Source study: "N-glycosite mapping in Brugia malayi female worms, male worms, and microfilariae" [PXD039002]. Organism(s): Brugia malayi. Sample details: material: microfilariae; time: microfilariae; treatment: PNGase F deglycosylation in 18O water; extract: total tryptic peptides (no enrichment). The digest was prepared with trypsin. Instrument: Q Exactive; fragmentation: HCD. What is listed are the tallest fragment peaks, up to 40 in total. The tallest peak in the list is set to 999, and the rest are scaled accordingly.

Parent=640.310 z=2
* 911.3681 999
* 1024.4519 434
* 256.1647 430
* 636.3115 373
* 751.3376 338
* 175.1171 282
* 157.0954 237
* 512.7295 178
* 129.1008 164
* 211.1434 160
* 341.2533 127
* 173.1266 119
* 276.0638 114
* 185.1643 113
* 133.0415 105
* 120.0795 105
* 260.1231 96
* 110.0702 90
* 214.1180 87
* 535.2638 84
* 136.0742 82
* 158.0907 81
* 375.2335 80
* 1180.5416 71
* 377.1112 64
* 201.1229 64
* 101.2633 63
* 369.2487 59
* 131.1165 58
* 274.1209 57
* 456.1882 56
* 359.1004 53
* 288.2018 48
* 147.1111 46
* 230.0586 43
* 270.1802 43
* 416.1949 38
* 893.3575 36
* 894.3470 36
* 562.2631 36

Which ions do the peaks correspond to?
175.1171 is y1 +R, 288.2018 is y2 +I, 375.2335 is y3 +S, 535.2638 is y4 +C(cam), 636.3115 is y5 +T, 751.3376 is y6 +D, 911.3681 is y7 +C(cam), 456.1882 is y7 2+, 1024.4519 is y8 +I, 512.7295 is y8 2+, 562.2631 is y9 2+ +V, 1180.5416 is y10 +G, 157.0954 is b2 +VG, 256.1647 is b3 +V, 369.2487 is b4 +I, 158.0907 is y1-NH3, 893.3575 is y7-H2O, 894.3470 is y7-NH3, 129.1008 is a2, 341.2533 is a4, 173.1266 is SI-CO internal, 201.1229 is SI internal, 270.1802 is GVI internal, 274.1209 is IC(cam) internal, 276.0638 is C(cam)D internal, 359.1004 is C(cam)DT-H2O internal, 377.1112 is C(cam)DT internal, 133.0415 is imm. C(cam)

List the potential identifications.
VGVIC(cam)DTC(cam)SIR - secure, 99%

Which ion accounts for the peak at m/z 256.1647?
m/z 256.1647, ion b3, the first 3 residues (VGV), charge 1+.